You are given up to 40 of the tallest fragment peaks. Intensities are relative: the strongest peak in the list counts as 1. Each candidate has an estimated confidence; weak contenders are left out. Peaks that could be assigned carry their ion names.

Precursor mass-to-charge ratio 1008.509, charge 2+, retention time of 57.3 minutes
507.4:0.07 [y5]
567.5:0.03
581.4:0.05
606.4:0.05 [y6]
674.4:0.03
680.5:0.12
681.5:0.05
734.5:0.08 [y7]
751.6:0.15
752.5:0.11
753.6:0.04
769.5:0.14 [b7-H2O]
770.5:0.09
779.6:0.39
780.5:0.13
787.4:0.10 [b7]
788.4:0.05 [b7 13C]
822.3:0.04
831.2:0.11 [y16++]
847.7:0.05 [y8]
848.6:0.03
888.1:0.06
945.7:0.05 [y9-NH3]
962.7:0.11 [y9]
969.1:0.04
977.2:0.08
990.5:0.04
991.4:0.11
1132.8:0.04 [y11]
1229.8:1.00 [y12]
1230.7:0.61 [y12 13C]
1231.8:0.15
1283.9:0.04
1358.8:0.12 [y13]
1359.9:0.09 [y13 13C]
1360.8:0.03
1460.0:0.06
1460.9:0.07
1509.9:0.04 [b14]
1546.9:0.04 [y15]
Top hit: EIINSTEPGLDIQVGSTDK
Estimated probability: 99%
Modified residues: none
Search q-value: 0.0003

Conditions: The sample derives from Clostridioides difficile 050-P50-2011. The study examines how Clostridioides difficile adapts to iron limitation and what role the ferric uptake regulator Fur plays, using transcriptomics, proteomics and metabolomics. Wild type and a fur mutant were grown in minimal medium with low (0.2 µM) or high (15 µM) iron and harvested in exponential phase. The sample: material: cells (cytoplasmic proteome); genotype: wild type; treatment: high iron; dose: 15 µM iron; time: exponential growth phase; medium: Clostridium difficile minimal medium (CDMM). Digestion: trypsin. The mass spectrometer used was LTQ Orbitrap Elite, with CID as the fragmentation method. Fragment m/z values are accurate only to about 0.5.